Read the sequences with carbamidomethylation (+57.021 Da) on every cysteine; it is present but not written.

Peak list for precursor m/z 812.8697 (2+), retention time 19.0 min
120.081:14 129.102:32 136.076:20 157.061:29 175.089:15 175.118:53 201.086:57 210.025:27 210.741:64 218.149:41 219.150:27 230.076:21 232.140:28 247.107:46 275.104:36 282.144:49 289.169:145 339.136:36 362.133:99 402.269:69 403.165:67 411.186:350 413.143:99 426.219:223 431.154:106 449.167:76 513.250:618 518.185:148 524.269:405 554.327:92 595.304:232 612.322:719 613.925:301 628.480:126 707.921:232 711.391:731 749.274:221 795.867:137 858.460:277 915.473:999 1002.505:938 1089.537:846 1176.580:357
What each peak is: 175.12 is y1 +R, 232.14 is y2 +G, 426.22 is y4 +HG, 513.25 is y5 +S, 612.32 is y6 +V, 711.39 is y7 +V, 858.46 is y8 +F, 915.47 is y9 +G, 1002.51 is y10 +S, 1089.54 is y11 +S, 1176.58 is y12 +S, 275.10 is b2 +[Gln->pyro-Glu]-QY, 362.13 is b3 +S, 449.17 is b4 +S, 595.30 is y6-NH3, 431.15 is b4-H2O, 518.19 is b5-H2O, 749.27 is b8-H2O, 247.11 is a2, 120.08 is Imm-F, 136.08 is Imm-Y
Top candidate: [Gln->pyro-Glu]-QYSSSSSGFVVSHGGR
Assignment confidence: almost certain
Elemental formula: C69H101N21O25
Mass error: -1.8 ppm
Explained intensity: 74%
Backbone bonds with an ion: 13 of 15
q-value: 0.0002
Protein match: Fibronectin type III-like domain-containing protein (CHLRE_03g200655v5, A0A2K3DZN1)
Location: 191-206
Species: Chlamydomonas reinhardtii
Neutral mass: 1623.725 Da
Residues the ladder does not order: Q1-Y2, H13-G14

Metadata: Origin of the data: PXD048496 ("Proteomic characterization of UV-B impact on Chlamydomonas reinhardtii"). Sample from Chlamydomonas reinhardtii. Recorded for this sample: material: cells, membrane-enriched pellet; treatment: UV-B; time: 16 h; medium: High Salt Medium. Enzymatic digestion was performed using trypsin. The mass spectrometer was Q Exactive HF.